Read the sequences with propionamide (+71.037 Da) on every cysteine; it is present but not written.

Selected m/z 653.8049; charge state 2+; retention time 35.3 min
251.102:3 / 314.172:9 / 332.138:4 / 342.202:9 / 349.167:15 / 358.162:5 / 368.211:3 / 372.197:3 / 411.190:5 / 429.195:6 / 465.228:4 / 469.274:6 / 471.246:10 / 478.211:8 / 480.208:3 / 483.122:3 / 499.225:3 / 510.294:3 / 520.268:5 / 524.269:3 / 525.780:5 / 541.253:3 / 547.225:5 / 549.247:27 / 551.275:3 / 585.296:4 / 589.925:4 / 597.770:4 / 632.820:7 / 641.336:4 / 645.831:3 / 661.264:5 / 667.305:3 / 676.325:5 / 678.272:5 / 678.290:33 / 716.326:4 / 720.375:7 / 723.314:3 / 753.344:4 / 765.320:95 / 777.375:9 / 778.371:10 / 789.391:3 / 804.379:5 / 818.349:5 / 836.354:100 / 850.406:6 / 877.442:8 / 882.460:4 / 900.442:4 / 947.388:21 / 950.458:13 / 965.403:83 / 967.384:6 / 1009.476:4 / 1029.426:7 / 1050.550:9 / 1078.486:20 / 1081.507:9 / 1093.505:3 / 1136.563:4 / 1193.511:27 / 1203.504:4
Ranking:
1) LDIEASEAECR: 0.99
PTMs: only the fixed ones
Theoretical neutral mass: 1305.5871 Da
Mass error: +6.2 ppm
Source protein: Microtubule-actin cross-linking factor 1, isoforms 1/2/3/4/5 (MACF1, Q9UPN3)
Residues: 5179-5189
Measured neutral mass: 1305.595 Da
Residues the ladder does not order: C10-R11
Fragment annotation:
m/z 349.167: y2
m/z 478.211: y3
m/z 549.247: y4
m/z 678.290: y5
m/z 765.320: y6
m/z 836.354: y7
m/z 965.403: y8
m/z 1078.486: y9
m/z 1193.511: y10
m/z 342.202: b3
m/z 471.246: b4
m/z 332.138: y2-17
m/z 661.264: y5-17
m/z 818.349: y7-18
m/z 947.388: y8-18
m/z 524.269: b5-18
m/z 314.172: internal-IEA
m/z 358.162: internal-DIE

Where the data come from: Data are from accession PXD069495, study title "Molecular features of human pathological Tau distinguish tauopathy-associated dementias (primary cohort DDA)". The sample was prepared from Homo sapiens. The sample: material: cerebral cortex; clinical group: chronic traumatic encephalopathy; extract: sarkosyl-insoluble fraction. enzyme=trypsin. For these measurements the instrument was timsTOF Pro.